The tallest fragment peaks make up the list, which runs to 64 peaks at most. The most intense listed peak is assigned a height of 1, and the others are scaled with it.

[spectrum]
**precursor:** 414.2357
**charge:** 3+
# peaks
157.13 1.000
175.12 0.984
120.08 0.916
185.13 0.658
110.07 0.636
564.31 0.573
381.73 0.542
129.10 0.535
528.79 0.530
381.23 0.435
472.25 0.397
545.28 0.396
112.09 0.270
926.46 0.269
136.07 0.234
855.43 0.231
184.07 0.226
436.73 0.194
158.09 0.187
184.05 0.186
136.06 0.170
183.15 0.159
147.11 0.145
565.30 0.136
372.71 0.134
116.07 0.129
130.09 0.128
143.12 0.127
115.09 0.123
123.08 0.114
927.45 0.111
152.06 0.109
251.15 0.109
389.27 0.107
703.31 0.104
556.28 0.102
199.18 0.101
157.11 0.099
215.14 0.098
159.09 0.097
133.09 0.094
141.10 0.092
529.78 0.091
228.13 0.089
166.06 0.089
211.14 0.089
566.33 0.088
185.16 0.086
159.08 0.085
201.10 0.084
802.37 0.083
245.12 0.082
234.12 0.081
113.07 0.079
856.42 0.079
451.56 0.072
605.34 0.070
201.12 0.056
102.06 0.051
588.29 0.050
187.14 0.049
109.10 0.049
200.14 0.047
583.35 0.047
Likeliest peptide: IALAGNRPSWR
ID confidence: uncertain, 50%
Other possibilities: LALAGNRPSWR (uncertain, 50%)
I/L variants: identical fragment masses.
Measured neutral mass: 1239.685 Da
Peak identities for the first candidate: imm. R-NH3 = 112.09, y1-H2O = 157.11, a2 = 157.13, y1-NH3 = 158.09, imm. W = 159.09, y1 = 175.12, b2 = 185.13, y7²⁺ = 436.73, y8²⁺ = 472.25, y9²⁺ = 528.79, y4 = 545.28, y10²⁺ = 564.31, y7-NH3 = 855.43, y8-NH3 = 926.46

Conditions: Sample origin: Neurospora crassa. Sample conditions: strain: FGSC 2489; genotype: wild type; medium: Vogel's salts, pre-grown on 2% sucrose; treatment: D-xylose; dose: 2 mM; time: 2 minute; extract: IMAC phosphopeptide enrichment. Proteins were digested with trypsin. Acquired on Q Exactive.